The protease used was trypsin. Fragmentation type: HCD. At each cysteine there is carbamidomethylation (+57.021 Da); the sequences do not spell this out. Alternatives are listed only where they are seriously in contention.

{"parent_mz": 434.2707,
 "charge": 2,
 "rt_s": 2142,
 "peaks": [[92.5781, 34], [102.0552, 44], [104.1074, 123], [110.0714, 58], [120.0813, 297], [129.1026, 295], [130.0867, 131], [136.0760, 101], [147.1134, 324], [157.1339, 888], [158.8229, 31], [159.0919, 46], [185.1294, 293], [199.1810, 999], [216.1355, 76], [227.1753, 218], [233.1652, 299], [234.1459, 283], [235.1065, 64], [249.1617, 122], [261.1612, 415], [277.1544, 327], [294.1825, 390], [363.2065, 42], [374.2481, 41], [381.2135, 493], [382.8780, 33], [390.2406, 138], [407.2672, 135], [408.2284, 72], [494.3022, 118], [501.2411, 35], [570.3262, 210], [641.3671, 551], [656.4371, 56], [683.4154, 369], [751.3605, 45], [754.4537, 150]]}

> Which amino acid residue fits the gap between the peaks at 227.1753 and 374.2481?
With a residue mass of 147.0684, phenylalanine (F) matches the gap of 147.0728.

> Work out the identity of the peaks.
147.1134 -> y1, 234.1459 -> y2, 381.2135 -> y3, 494.3022 -> y4, 641.3671 -> y5, 754.4537 -> y6, 227.1753 -> b2, 374.2481 -> b3, 129.1026 -> y1-H2O, 130.0867 -> y1-NH3, 216.1355 -> y2-H2O, 363.2065 -> y3-H2O, 199.1810 -> a2, 233.1652 -> int IF-CO, 235.1065 -> int FS, 261.1612 -> int IF, 408.2284 -> int FIF, 120.0813 -> immonium F

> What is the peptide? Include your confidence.
IIFIFSK
ID confidence: confident